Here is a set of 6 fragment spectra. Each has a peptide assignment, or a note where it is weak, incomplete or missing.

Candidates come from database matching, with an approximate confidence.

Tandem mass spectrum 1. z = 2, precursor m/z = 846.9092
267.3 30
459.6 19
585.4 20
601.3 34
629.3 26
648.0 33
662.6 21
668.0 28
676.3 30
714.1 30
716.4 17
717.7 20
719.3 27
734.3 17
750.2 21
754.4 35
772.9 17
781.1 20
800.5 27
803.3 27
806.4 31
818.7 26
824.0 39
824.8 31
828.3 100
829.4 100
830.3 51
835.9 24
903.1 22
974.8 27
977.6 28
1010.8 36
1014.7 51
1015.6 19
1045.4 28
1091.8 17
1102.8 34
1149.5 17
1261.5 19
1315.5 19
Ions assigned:
y6-NH3: 585.4
b5: 648.0
y7: 716.4
b6: 719.3
b8: 977.6
y10: 1045.4
y11: 1102.8
b11: 1261.5
What it could be:
* FAWWGAEENGLLGSR (99%)
Order not shown by the fragments: F1-W4, N9-L11, L12-R15

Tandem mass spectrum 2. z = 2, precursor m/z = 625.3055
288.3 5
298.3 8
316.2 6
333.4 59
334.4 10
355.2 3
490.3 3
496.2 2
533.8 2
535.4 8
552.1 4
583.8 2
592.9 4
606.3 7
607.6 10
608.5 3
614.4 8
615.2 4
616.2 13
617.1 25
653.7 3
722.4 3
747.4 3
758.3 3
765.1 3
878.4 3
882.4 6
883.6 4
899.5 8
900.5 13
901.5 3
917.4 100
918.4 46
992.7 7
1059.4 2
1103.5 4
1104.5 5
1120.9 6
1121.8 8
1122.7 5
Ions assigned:
y2: 333.4
b3-NH3: 355.2
y4: 535.4
b5: 614.4
p-H2O++: 616.2
y6-H2O: 747.4
y7: 878.4
b8-H2O: 899.5
b8-NH3: 900.5
b8-NH3 M+1: 901.5
b8: 917.4
b8 M+1: 918.4
y8: 992.7
y9: 1121.8
y9 M+1: 1122.7
What it could be:
* KENLETSDWK (99%)
Order not shown by the fragments: L4-E5, S7-D8, W9-K10

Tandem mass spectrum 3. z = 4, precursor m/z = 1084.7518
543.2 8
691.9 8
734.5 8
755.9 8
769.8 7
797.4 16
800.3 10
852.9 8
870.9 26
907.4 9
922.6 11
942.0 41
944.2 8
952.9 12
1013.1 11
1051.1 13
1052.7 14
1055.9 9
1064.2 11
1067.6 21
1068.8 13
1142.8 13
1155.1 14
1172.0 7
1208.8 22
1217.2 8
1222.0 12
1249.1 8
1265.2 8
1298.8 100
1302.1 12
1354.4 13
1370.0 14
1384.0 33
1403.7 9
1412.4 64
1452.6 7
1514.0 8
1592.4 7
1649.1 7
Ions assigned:
y12++: 755.9
b17++: 870.9
y24+++: 942.0
y20++: 1217.2
y21++: 1298.8
y36+++: 1370.0
y23++: 1384.0
y24++ or y37+++: 1412.4
b28++: 1514.0
What it could be:
* TQWPSAQGDTLQSIGGLYC[+57.0215]NADGYLELSRPEYDTLC[+57.0215]EK (60%)

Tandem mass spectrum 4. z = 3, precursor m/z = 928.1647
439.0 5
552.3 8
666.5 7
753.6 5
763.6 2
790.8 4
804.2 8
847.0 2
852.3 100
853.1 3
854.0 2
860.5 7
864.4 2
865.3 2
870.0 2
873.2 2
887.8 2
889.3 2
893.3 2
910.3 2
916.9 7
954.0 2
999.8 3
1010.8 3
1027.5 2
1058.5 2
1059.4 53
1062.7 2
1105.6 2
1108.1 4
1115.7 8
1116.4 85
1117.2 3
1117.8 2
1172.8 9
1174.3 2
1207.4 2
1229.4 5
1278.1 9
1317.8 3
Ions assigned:
b5: 552.3
b6: 666.5
y14++: 753.6
y15++: 804.2
y23+++: 852.3
y18++: 1010.8
y19++: 1059.4
y20++: 1116.4
y21++: 1172.8
y22++: 1229.4
y23++: 1278.1
What it could be:
* DLPLINPNWLTDPTDVAVAVATYKR (90%)
Order not shown by the fragments: D1-L2, N8-L10, D12-R25

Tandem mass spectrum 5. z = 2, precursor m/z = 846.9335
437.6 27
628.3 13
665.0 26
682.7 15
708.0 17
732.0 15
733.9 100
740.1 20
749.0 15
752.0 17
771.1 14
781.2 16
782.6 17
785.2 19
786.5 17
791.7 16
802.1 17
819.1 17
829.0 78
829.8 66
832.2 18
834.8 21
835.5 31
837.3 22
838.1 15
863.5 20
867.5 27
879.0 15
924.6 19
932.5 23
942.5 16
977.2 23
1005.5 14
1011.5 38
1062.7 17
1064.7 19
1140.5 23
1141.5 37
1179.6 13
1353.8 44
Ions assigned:
b7: 682.7
y13++: 733.9
p-H2O++: 838.1
y6: 867.5
y7: 924.6
y8: 1011.5
y9: 1140.5
y12: 1353.8
What it could be:
* LIIGGVESGDWEYVR (99%)
Order not shown by the fragments: G4-V6, D10-R15

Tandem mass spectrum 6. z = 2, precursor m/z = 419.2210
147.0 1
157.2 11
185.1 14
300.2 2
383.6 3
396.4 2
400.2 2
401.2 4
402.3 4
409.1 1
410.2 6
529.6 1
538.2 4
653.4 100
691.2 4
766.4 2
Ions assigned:
y1: 147.0
a2: 157.2
b2: 185.1
b3: 300.2
y6++: 383.6
p-H2O++: 410.2
y4: 538.2
y5: 653.4
b6: 691.2
What it could be:
* ALDDYIK (50%)
* AIDDYIK (50%)

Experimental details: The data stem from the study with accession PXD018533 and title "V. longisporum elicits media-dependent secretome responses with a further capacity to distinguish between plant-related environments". The sample analysed here came from Verticillium longisporum. Conditions of this sample: strain: Vl43; material: culture supernatant (exoproteome); medium: simulated xylem medium; time: 4 days in test medium after 4 days pre-culture. Proteolytic enzyme: trypsin. The mass spectrometer used was LTQ Orbitrap Velos, with CID as the fragmentation method. Fragment m/z values are accurate only to about 0.5.